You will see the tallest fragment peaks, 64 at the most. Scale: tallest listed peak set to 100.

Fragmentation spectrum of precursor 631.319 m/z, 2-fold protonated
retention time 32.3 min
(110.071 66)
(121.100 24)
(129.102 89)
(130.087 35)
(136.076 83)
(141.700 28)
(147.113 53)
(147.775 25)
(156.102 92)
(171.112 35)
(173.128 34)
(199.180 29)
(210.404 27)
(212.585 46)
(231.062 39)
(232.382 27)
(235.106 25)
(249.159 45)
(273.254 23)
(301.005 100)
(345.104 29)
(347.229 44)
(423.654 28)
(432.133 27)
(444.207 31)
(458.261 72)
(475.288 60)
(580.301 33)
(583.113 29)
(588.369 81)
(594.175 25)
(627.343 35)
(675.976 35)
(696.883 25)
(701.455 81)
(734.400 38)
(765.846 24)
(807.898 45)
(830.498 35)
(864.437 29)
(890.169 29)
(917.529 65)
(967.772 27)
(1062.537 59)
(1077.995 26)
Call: DDNSEIIQK[Lactyl]K, 0.90
Chemical formula: C52H88N14O22
Calculated monoisotopic mass: 1260.6198 Da
Matched intensity: 38%
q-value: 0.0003
Protein: Adenosine kinase (LOC113208225, A0A6J1SI73)
Location: 93-102
Measured neutral mass: 1260.623 Da
Assignments: 129.102 y1-H2O, 130.087 y1-NH3, 147.113 y1, 231.062 b2, 345.104 b3, 347.229 y2, 432.133 b4, 444.207 int NSEI, 458.261 y3-NH3, 475.288 y3, 588.369 y4, 701.455 y5, 830.498 y6, 917.529 y7

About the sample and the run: Origin (species): Frankliniella sp. BIOUG14947-G11. Sample details: material: whole insect; extract: anti-lactyllysine immunoaffinity enrichment. Proteins were cut into peptides with trypsin. MS2 spectra: HCD, acquired on Q Exactive HF.